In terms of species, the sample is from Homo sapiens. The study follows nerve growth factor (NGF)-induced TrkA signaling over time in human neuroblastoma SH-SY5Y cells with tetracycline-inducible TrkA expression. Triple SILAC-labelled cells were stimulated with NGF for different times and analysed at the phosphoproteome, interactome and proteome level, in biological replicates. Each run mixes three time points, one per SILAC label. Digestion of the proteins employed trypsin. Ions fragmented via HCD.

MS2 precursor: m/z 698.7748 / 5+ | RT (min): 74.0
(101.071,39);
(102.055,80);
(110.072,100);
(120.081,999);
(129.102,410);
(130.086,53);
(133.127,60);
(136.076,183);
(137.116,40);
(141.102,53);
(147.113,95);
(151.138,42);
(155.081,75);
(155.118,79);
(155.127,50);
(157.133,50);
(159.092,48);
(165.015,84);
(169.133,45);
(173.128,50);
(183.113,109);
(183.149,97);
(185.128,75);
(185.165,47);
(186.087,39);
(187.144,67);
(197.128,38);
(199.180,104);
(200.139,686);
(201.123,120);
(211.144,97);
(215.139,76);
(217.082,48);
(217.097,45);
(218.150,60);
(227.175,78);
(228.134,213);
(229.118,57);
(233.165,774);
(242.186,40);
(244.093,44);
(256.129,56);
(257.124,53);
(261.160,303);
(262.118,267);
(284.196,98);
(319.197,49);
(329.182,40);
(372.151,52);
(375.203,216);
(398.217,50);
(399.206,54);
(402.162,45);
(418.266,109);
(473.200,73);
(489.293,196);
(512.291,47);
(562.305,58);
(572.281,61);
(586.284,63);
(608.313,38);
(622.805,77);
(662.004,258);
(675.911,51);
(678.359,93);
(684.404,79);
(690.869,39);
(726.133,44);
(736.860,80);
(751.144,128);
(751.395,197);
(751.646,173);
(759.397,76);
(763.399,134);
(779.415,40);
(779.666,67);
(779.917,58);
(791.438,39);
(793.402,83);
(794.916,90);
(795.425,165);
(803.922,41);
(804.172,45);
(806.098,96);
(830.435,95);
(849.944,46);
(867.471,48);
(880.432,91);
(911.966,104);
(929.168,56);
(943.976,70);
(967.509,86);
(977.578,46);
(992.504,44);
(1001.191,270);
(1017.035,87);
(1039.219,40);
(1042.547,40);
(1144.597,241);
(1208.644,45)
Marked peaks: 147.11 -> y1; 218.15 -> y2; 319.20 -> y3; 418.27 -> y4; 795.43 -> y7; 398.22 -> y7²⁺; 690.87 -> y12²⁺; 759.40 -> y13²⁺; 794.92 -> y14²⁺; 830.44 -> y15²⁺; 911.97 -> y16²⁺; 608.31 -> y16³⁺; 1017.04 -> y18²⁺; 1144.60 -> y21²⁺; 763.40 -> y21³⁺; 1208.64 -> y22²⁺; 806.10 -> y22³⁺; 867.47 -> y24³⁺; 929.17 -> y26³⁺; 967.51 -> y27³⁺; 1001.19 -> y28³⁺; 261.16 -> b2; 375.20 -> b3; 129.10 -> y1-H2O; 130.09 -> y1-NH3; 200.14 -> y2-H2O; 201.12 -> y2-NH3; 233.17 -> a2; 155.08 -> int. PG; 157.13 -> int. AI-CO; 183.15 -> int. PL-CO; 185.13 -> int. AI; 186.09 -> int. NA; 187.14 -> int. IT-CO; 197.13 -> int. IT-H2O; 211.14 -> int. PL; 215.14 -> int. IT; 217.08 -> int. TD; 228.13 -> int. NI; 242.19 -> int. IK; 256.13 -> int. PGT; 257.12 -> int. NAA; 262.12 -> int. FN; 329.18 -> int. NIT; 372.15 -> int. DNAA; 402.16 -> int. TDNA; 101.07 -> Imm-Q; 110.07 -> Imm-H; 120.08 -> Imm-F; 136.08 -> Imm-Y
Call: IFNITDNAAIKPGTPLYAAHFRPGQYVDVTAK selected as M+1 [good, 85%]
Calculated monoisotopic mass: 3487.8252 Da | Share of listed intensity explained: 67% | Bonds covered: 19 of 31 | Precursor neutral mass: 3488.838 Da (M+1 peak) | Order not fixed by the main ion series: I1-F2, N7-A8, A9-I10, P12-T14, P15-L16, F21-Q25, Y26-D28